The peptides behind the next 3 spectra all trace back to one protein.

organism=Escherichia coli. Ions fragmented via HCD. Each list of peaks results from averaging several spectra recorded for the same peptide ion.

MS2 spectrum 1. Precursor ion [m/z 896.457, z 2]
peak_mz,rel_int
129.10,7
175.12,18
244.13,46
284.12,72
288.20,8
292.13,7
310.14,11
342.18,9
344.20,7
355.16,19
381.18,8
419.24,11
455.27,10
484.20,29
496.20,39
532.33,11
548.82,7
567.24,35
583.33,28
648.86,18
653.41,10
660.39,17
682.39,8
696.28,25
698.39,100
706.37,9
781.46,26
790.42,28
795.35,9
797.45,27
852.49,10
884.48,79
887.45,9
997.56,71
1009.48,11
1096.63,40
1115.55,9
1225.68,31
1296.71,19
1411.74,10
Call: E[Glu->pyro-Glu]TPADAEVISHQLMLR, confident, 99%
What each peak is: y1 175.12; internal-PAD 284.12; y2 288.20; b3-H2O 292.13; b3 310.14; internal-PADA 355.16; b4 381.18; y3 419.24; internal-PADAE 484.20; b5 496.20; y4 532.33; y9++ 548.82; b6 567.24; y11++ 648.86; y5 660.39; b7 696.28; y12++ 706.37; y14++ 790.42; b8 795.35; y6 797.45; y7 884.48; prec-H2O++ 887.45; y8 997.56; y9 1096.63; y10 1225.68; y11 1296.71; y12 1411.74

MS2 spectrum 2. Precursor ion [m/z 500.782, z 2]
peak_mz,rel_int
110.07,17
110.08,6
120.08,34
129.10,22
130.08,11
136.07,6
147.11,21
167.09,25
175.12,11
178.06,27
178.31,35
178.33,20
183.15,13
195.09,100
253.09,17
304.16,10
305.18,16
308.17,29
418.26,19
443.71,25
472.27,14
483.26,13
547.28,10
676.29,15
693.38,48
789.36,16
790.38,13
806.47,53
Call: GHIFQLGTK, confident, 99%
What each peak is: immonium H 110.07; immonium F 120.08; y1-H2O 129.10; y1-NH3 130.08; y1 147.11; a2 167.09; b2 195.09; y3 305.18; b3 308.17; y4 418.26; y8++ 472.27; y6 693.38; y7 806.47

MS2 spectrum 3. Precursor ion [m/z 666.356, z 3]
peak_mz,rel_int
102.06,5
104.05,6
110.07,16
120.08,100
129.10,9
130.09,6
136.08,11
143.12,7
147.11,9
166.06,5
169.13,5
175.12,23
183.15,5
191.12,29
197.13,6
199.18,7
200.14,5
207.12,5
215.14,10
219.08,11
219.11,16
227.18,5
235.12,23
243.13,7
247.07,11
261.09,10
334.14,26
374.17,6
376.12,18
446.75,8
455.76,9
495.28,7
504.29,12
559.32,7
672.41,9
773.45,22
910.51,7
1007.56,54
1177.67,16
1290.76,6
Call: FADMELIGIPHTIVLGDR, confident, 99%
What each peak is: immonium E 102.06; immonium M 104.05; immonium H 110.07; immonium F 120.08; y1 175.12; a2 191.12; internal-TI-H2O 197.13; internal-LI-CO 199.18; internal-PH-CO 207.12; internal-TI 215.14; internal-DM-CO 219.08; b2 219.11; internal-LI 227.18; internal-PH 235.12; internal-EL 243.13; internal-DM 247.07; internal-ME 261.09; b3 334.14; internal-MEL 374.17; internal-DME 376.12; y8-H2O++ 446.75; y8++ 455.76; y9-H2O++ 495.28; y9++ 504.29; y5 559.32; y6 672.41; y7 773.45; y8 910.51; y9 1007.56; y11 1177.67; y12 1290.76

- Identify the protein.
  Proline--tRNA ligase (proS, P16659).

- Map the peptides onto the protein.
  ETPADAEVISHQLMLR (13-28), GHIFQLGTK (412-420), FADMELIGIPHTIVLGDR (520-537).

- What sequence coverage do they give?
  The covered part amounts to 43 of 572 residues (8%).